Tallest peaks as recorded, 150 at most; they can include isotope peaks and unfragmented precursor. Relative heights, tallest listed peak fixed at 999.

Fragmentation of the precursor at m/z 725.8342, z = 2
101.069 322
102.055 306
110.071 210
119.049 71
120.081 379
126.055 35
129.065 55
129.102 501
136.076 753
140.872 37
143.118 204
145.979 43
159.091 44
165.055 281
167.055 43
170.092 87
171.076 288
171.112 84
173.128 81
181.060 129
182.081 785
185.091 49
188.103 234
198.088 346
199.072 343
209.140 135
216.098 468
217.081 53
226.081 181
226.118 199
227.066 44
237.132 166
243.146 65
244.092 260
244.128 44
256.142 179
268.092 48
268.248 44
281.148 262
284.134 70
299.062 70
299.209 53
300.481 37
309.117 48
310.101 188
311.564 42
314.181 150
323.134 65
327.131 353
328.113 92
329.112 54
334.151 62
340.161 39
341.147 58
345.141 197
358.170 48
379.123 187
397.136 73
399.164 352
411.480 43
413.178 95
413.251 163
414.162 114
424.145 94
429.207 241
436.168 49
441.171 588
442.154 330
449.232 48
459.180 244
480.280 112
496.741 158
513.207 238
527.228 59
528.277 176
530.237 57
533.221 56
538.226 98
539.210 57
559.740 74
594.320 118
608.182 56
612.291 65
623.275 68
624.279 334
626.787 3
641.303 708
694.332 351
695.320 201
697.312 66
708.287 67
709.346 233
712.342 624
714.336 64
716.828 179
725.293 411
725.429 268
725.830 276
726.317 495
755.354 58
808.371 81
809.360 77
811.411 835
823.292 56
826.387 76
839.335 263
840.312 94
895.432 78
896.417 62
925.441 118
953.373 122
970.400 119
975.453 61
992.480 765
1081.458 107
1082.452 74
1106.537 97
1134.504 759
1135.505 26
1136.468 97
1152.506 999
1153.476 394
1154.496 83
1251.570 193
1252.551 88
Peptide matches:
#1 QSENPWDNKAVY	99%
Calculated mass: 1449.6525 Da | Error: +1.0 ppm | Share of listed intensity explained: 58% | Backbone bonds with an ion: 9 of 11 | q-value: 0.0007 | Source protein: E3 ubiquitin-protein ligase synoviolin (SYVN1, Q86TM6) | Protein's organism: Homo sapiens | Observed mass: 1449.654 Da | Residues whose order the peaks leave open: Q1-S2, K9-A10
Fragment matches: a1+ 101.07, imm(E) 102.06, imm(Y) 136.08, int AV-CO 143.12, imm(W) 159.09, int AV 171.11, y1+ 182.08, a2+ 188.10, b2-H2O+ 198.09, b2-NH3+ 199.07, b2+ 216.10, int SE 217.08, int EN-H2O 226.08, int NK 243.15, int EN 244.09, y2+ 281.15, int KAV 299.21, int NKA 314.18, int ENP-H2O 323.13, b3-H2O+ 327.13, b3-NH3+ 328.11, int ENP 341.15, b3+ 345.14, int DNK 358.17, int PWD 399.16, int NKAV 413.25, int DNKA 429.21, b4-H2O+ 441.17, b4-NH3+ 442.15, b4+ 459.18, y4+ 480.28, y8++ 496.74, int NPWD 513.21, b5-H2O+ 538.23, b5-NH3+ 539.21, y5+ 594.32, b11-NH3++ 626.79, int PWDNK 641.30, y6+ 709.35, int PWDNKA 712.34, parent-H2O++ 716.83, parent++ 725.83, b7-H2O+ 839.34, b7-NH3+ 840.31, y7+ 895.43, b8-H2O+ 953.37, y8-NH3+ 975.45, y8+ 992.48, b9-H2O+ 1081.46, y9+ 1106.54, b10-H2O+ 1152.51, b10-NH3+ 1153.48, b11-H2O+ 1251.57, b11-NH3+ 1252.55

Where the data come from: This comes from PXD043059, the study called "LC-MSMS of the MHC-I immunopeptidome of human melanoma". Sample from Homo sapiens. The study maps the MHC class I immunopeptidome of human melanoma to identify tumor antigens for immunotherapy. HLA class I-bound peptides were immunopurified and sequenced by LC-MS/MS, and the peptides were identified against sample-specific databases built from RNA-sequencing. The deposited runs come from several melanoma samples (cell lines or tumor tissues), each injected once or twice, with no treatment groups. Experimental condition: extract: MHC class I immunoprecipitated peptides. Data were acquired on peptides that had not been treated with a protease. Spectra were acquired on orbitrap.